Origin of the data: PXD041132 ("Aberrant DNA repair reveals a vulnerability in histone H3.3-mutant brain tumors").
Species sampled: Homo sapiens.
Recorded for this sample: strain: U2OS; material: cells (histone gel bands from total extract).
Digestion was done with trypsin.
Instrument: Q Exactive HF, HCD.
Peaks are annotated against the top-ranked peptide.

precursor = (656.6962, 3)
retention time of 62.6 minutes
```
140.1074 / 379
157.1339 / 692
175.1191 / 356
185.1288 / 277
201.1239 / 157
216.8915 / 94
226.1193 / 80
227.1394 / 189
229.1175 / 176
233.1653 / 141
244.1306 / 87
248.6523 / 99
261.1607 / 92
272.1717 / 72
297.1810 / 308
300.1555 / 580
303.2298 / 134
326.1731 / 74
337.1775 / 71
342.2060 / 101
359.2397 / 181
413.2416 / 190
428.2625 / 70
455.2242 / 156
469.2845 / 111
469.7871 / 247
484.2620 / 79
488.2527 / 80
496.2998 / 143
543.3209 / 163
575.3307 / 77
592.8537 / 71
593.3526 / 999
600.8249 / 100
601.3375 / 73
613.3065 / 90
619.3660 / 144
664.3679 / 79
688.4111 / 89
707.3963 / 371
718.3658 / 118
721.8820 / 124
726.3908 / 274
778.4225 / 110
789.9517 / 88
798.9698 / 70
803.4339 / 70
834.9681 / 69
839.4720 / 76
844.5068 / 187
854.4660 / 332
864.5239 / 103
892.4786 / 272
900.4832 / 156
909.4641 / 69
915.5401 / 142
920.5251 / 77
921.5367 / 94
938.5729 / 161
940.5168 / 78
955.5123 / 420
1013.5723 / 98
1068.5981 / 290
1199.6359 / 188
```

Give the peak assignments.
175.1191  y(1)
359.2397  y(2)
496.2998  y(3)
248.6523  y(3)^2
593.3526  y(4)
297.1810  y(4)^2
707.3963  y(5)
854.4660  y(6)
955.5123  y(7)
1068.5981  y(8)
1199.6359  y(9)
664.3679  y(10)^2
721.8820  y(11)^2
778.4225  y(12)^2
834.9681  y(13)^2
892.4786  y(14)^2
185.1288  b(2)
300.1555  b(3)
413.2416  b(4)
900.4832  b(8)
1013.5723  b(9)
940.5168  y(15)-NH3^2
157.1339  a(2)
201.1239  internal LD-CO
229.1175  internal LD
244.1306  internal DK
488.2527  internal LDKM

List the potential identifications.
{"ALDLLDKMLTFNPHK[Propionyl]R": 0.90}

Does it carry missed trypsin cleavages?
1, on the C-terminal side of K7.

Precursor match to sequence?
Expected m/z 656.6960; deviation +0.3 ppm.